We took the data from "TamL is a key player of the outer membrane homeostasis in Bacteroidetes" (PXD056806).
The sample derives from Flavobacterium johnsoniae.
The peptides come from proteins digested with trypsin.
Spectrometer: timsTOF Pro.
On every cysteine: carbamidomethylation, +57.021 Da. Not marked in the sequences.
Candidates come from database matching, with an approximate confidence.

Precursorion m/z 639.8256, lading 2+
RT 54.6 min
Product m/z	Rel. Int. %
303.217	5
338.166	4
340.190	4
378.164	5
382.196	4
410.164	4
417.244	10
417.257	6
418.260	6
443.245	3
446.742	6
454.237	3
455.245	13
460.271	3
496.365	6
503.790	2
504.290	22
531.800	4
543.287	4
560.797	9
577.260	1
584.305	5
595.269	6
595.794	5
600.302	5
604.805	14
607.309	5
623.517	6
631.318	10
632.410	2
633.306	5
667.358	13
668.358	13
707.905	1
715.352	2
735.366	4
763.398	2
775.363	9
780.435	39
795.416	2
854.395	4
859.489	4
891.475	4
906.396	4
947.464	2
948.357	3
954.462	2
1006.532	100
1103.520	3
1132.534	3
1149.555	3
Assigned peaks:
y2 303.217
y3 417.257
y4 504.290
y5 667.358
y6 780.435
y7++ 455.245
y8 1006.532
y9++ 560.797
b7 775.363
y6-NH3 763.398
y7-H2O 891.475
y10-NH3++ 595.794
b6-NH3 595.269
precursor-NH3++ 631.318
PEL internal 340.190
Plausible peptides:
1) ASNPELYSNKR | firm, 99%
Modified residues: none; Chemical formula: C54H87N17O19; Calculated mass: 1277.6364 Da; Error: +0.2 ppm; Intensity explained: 61%; Backbone bonds with an ion: 8 of 10